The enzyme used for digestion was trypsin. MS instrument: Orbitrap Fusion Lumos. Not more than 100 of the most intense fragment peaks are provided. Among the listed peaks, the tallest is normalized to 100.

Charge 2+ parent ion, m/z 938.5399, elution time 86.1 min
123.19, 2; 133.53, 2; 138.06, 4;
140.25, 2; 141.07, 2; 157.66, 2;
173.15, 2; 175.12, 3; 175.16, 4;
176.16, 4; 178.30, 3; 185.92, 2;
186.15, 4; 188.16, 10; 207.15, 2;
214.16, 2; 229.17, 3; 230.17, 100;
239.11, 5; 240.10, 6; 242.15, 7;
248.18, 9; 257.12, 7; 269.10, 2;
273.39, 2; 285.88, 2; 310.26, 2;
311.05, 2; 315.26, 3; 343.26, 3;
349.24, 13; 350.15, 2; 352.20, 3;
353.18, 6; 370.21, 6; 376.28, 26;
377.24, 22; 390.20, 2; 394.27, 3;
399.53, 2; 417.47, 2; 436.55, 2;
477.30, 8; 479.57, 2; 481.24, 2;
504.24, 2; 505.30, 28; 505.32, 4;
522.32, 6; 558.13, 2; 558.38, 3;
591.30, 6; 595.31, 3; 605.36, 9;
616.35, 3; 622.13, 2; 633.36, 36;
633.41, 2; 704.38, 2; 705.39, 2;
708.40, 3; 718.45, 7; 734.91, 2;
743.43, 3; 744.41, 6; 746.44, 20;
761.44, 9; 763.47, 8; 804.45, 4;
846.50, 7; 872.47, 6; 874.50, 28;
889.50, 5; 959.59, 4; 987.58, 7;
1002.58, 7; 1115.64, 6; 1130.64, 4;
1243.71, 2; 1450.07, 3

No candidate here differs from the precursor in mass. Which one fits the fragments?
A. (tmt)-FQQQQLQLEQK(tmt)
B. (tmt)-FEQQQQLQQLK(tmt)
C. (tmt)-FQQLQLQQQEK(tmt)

C - (tmt)-FQQLQLQQQEK(tmt). b and y ions matched: 8 for A, 2 for B and 14 for C.

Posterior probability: 99%
Interpreted peaks: 214.16 (internal QL-CO), 230.17 (cleaved tag), 242.15 (internal QL), 257.12 (internal QQ), 349.24 (a1), 370.21 (internal QQL), 376.28 (y1), 377.24 (b1), 477.30 (a2), 505.30 (b2), 505.32 (y2), 605.36 (a3), 616.35 (y3-NH3), 633.36 (b3), 718.45 (a4), 743.43 (y4-H2O), 744.41 (y4-NH3), 746.44 (b4), 761.44 (y4), 846.50 (a5), 872.47 (y5-NH3), 874.50 (b5), 889.50 (y5), 959.59 (a6), 987.58 (b6), 1002.58 (y6), 1115.64 (b7), 1130.64 (y7), 1243.71 (b8)